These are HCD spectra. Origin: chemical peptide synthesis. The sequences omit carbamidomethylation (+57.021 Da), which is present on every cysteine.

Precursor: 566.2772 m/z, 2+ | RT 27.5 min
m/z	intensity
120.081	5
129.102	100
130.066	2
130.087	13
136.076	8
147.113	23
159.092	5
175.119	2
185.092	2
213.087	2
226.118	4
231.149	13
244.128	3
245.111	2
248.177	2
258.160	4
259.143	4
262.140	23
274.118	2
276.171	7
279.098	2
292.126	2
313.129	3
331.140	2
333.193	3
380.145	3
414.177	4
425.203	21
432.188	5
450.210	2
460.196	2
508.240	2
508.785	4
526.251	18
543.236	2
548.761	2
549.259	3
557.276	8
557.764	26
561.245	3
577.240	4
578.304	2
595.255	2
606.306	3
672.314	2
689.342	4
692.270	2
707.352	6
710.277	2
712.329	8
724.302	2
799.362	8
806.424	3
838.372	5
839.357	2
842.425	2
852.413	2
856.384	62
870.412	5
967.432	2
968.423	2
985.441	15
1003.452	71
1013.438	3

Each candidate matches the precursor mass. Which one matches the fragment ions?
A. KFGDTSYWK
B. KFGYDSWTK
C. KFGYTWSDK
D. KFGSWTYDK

Choice D (KFGSWTYDK). For the b and y ions, the match counts are 8 for A, 7 for B, 9 for C and 14 for D.

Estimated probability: 99%
Matched peaks: y1 = 147.113 | y2 = 262.140 | y3 = 425.203 | y4 = 526.251 | y5 = 712.329 | y6 = 799.362 | y7 = 856.384 | y8 = 1003.452 | b2 = 276.171 | b3 = 333.193 | b5 = 606.306 | b6 = 707.352 | b7 = 870.412 | b8 = 985.441 | y1-18 = 129.102 | y1-17 = 130.087 | y2-18 = 244.128 | y2-17 = 245.111 | y4-18 = 508.240 | y7-18 = 838.372 | y7-17 = 839.357 | b2-18 = 258.160 | b2-17 = 259.143 | b6-18 = 689.342 | b8-18 = 967.432 | b8-17 = 968.423 | a2 = 248.177 | a5 = 578.304 | a7 = 842.425 | parent-18(2+) = 557.276 | parent-17(2+) = 557.764 | int. SW = 274.118 | int. YD = 279.098 | int. FGS = 292.126 | int. GSW-18 = 313.129 | int. GSW = 331.140 | int. TYD = 380.145 | int. GSWT = 432.188 | imm. F = 120.081 | imm. Y = 136.076 | imm. W = 159.092